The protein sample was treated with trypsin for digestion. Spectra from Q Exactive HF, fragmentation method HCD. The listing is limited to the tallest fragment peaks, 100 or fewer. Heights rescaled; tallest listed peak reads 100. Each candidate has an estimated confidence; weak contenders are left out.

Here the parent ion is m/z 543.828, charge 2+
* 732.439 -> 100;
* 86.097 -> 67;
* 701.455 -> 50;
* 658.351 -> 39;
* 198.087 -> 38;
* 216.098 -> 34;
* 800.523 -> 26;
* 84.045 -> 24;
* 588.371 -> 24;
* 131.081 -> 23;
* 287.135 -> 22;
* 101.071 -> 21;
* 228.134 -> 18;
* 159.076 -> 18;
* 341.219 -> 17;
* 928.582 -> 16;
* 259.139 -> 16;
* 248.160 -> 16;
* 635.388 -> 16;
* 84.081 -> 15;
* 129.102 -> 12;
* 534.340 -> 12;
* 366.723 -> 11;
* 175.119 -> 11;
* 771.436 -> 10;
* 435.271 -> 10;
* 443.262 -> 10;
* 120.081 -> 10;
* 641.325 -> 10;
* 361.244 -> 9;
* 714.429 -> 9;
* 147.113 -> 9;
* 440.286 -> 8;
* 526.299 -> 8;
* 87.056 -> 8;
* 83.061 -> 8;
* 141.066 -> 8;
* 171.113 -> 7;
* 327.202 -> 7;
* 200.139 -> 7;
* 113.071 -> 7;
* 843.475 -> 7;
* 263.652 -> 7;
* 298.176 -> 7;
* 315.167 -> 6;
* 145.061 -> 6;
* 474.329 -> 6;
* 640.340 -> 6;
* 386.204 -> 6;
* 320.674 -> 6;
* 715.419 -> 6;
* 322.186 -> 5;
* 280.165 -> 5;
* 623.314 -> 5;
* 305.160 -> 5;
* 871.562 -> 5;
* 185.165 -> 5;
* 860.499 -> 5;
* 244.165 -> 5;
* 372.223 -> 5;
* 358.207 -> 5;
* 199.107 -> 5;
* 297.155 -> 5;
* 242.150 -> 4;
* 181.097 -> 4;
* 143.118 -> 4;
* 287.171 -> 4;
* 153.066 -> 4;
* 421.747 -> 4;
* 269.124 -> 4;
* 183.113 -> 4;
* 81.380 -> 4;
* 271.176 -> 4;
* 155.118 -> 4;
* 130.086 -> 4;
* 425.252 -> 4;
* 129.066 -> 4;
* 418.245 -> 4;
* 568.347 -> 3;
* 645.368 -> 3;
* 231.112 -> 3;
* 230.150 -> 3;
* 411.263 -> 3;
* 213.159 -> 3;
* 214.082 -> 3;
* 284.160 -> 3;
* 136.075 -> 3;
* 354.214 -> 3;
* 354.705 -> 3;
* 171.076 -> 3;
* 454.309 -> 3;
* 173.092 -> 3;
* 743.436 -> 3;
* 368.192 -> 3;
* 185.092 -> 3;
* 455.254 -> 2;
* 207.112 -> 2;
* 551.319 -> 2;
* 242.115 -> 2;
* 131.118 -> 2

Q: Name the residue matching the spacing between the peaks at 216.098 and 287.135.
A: It works out to 71.037, which fits alanine (A) (residue mass 71.037).

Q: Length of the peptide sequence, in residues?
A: The peptide has 11 residues.

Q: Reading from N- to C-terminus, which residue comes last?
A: K, lysine.

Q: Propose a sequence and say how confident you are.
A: ASGAVINLITK
Chance of being right: 99%

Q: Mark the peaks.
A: 84.081 imm K-NH3, 86.097 imm L/I, 87.056 imm N, 129.102 y1-H2O+, 130.086 y1-NH3+, 131.081 a2+, 141.066 b2-H2O+, 147.113 y1+, 159.076 b2+, 198.087 b3-H2O+, 216.098 b3+, 228.134 int. GAV, 230.150 y2-H2O+, 248.160 y2+, 259.139 a4+, 269.124 b4-H2O+, 287.135 b4+, 315.167 int. SGAV, 327.202 int. VIN, 341.219 int. INL, 358.207 a5+, 361.244 y3+, 368.192 b5-H2O+, 386.204 b5+, 440.286 int. VINL, 474.329 y4+, 588.371 y5+, 701.455 y6+, 800.523 y7+, 871.562 y8+, 928.582 y9+
Further peaks fit a co-eluting peptide: KAATATNLQPTVLFR (3+, m/z 544.31): 175.119 y1+, 200.139 b2+, 271.176 b3+, 322.186 y2+, 372.223 b4+, 435.271 y3+, 443.262 b5+, 534.340 y4+, 635.388 y5+, 658.351 b7+, 732.439 y6+, 771.436 b8+, 860.499 y7+